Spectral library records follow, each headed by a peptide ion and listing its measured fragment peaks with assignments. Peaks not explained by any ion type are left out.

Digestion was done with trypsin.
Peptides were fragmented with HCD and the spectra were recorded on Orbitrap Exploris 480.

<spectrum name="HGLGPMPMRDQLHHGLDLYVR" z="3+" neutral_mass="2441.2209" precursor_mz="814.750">
<masses>1470.740 1333.663 1153.104 1144.576 1124.592 1109.594 1092.519 1068.050 1039.534 972.532 946.964 925.485 835.472 809.083 808.757 804.389 769.400 769.068 735.865 667.342 593.288 555.298 550.338 486.769 365.195 308.173 290.162 195.089 175.120 167.094 110.072</masses>
<heights>9.38 9.38 60.07 8.34 43.37 7.32 8.52 58.60 31.73 28.76 16.43 16.60 35.70 51.24 24.89 11.23 22.98 14.16 19.90 12.33 7.52 8.14 35.98 23.25 17.95 28.06 28.16 75.18 19.12 7.22 100.00</heights>
<assignment>"b13" "b12" "y20 2+" "y20-NH3 2+" "y19 2+" "y9" "b10" "y18 2+" "y17 2+" "y8" "b17 2+" "y15 2+" "y7" "precursor-NH3 3+" "precursor-H2O 3+" "b14 2+" "y20 3+ 13C" "y20 3+" "b13 2+" "b12 2+" "b6" "y9 2+" "y4" "y8 2+" "b4" "b3" "b3-H2O" "b2" "y1" "a2" "imm(H)"</assignment>
</spectrum>
Posterior probability: 99%